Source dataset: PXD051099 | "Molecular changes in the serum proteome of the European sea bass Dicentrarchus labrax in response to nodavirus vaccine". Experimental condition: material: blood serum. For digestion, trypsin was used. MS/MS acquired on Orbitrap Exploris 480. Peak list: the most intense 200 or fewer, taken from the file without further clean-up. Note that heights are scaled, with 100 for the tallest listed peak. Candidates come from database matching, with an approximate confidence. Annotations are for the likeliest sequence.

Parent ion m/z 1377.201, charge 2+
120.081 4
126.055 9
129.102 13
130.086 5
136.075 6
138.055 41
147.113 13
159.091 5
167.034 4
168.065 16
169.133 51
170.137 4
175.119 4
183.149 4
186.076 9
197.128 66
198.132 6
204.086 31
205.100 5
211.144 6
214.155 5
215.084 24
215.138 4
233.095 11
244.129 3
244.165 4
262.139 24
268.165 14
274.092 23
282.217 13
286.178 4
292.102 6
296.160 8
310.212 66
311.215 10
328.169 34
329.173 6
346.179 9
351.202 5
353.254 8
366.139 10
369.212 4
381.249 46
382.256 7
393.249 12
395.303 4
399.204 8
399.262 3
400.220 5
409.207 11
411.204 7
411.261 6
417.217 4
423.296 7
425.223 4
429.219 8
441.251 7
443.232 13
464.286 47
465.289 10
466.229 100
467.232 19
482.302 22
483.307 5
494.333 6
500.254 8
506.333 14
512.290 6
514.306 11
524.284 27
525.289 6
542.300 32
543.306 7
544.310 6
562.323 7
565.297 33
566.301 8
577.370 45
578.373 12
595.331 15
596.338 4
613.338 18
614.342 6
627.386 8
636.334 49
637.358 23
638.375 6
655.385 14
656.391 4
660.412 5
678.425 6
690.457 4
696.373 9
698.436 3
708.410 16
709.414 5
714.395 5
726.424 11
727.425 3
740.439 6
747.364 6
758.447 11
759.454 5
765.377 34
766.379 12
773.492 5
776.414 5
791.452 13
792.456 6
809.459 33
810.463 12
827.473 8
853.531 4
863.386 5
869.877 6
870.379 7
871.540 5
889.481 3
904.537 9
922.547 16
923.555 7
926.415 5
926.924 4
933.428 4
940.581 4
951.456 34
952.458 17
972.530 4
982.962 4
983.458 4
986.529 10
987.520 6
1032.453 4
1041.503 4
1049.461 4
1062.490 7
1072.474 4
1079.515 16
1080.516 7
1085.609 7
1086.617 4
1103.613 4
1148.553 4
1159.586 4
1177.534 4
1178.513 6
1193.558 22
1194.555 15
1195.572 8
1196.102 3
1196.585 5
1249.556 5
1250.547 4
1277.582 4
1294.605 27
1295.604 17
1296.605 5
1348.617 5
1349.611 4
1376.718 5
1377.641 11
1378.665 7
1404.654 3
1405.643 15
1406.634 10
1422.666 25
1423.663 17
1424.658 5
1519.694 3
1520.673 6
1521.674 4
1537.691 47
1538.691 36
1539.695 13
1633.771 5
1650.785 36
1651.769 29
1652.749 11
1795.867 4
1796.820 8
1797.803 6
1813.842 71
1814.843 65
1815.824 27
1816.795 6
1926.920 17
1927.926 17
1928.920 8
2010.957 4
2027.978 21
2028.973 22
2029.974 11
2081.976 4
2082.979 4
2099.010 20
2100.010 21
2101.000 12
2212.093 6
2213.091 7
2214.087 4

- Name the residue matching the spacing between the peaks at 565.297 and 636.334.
  The gap equals 71.037 and corresponds to alanine (A), which has a residue mass of 71.037.

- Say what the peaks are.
    147.113 y1 +K
  262.139 y2 +D
  409.207 y3 +F
  466.229 y4 +G
  565.297 y5 +V
  636.334 y6 +A
  765.377 y7 +E
  951.456 y8 +W
  1079.515 y9 +Q
  1193.558 y10 +N
  1294.605 y11 +T
  1422.666 y12 +Q
  1537.691 y13 +D
  1650.785 y14 +L
  1813.842 y15 +Y
  1926.920 y16 +I
  2027.978 y17 +T
  2099.010 y18 +A
  2212.093 y19 +I
  233.095 b2 +MT
  346.179 b3 +L
  443.232 b4 +P
  542.300 b5 +V
  655.385 b6 +I
  726.424 b7 +A
  827.473 b8 +T
  1103.613 b10 +IY
  129.102 y1-H2O
  130.086 y1-NH3
  244.129 y2-H2O
  747.364 y7-H2O
  1062.490 y9-NH3
  1277.582 y11-NH3
  1404.654 y12-H2O
  1405.643 y12-NH3
  1520.673 y13-NH3
  1796.820 y15-NH3
  2010.957 y17-NH3
  2081.976 y18-NH3
  1041.503 y18-NH3^2+
  1196.102 y21-NH3^2+
  215.084 b2-H2O
  328.169 b3-H2O
  425.223 b4-H2O
  524.284 b5-H2O
  708.410 b7-H2O
  809.459 b8-H2O
  922.547 b9-H2O
  1085.609 b10-H2O
  205.100 a2
  514.306 a5
  627.386 a6
  169.133 int(PV-CO)
  183.149 int(LP-CO)
  197.128 int(PV)
  211.144 int(LP)
  215.138 int(TL)
  268.165 int(IAT-H2O)
  286.178 int(IAT)
  310.212 int(LPV)
  381.249 int(PVIA)
  399.262 int(IATI)
  411.261 int(TLPV)
  423.296 int(LPVI)
  120.081 F immonium
  136.075 Y immonium
  159.091 W immonium
  170.137 int(PV-CO) isotope
  198.132 int(PV) isotope
  311.215 int(LPV) isotope
  329.173 b3-H2O isotope
  382.256 int(PVIA) isotope
  467.232 y4 isotope
  525.289 b5-H2O isotope
  543.306 b5 isotope
  566.301 y5 isotope
  656.391 b6 isotope
  709.414 b7-H2O isotope
  727.425 b7 isotope
  766.379 y7 isotope
  810.463 b8-H2O isotope
  923.555 b9-H2O isotope
  952.458 y8 isotope
  1080.516 y9 isotope
  1086.617 b10-H2O isotope
  1194.555 y10 isotope
  1295.604 y11 isotope
  1296.605 y11 2nd isotope
  1423.663 y12 isotope
  1424.658 y12 2nd isotope
  1521.674 y13-NH3 isotope
  1538.691 y13 isotope
  1539.695 y13 2nd isotope
  1814.843 y15 isotope
  1927.926 y16 isotope
  1928.920 y16 2nd isotope
  2028.973 y17 isotope
  2029.974 y17 2nd isotope
  2082.979 y18-NH3 isotope
  2100.010 y18 isotope
  2101.000 y18 2nd isotope
  2213.091 y19 isotope
  2214.087 y19 2nd isotope

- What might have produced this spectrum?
  MTLPVIATIYLDQTNQWEAVGFDK (0.99)

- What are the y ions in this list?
  y1, y2, y3, y4, y5, y6, y7, y8, y9, y10, y11, y12, y13, y14, y15, y16, y17, y18 and y19.

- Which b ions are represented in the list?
  b2, b3, b4, b5, b6, b7, b8 and b10.

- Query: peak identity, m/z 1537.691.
  For m/z 1537.691, the assignment is y13: the last 13 residues (DQTNQWEAVGFDK), charge 1+.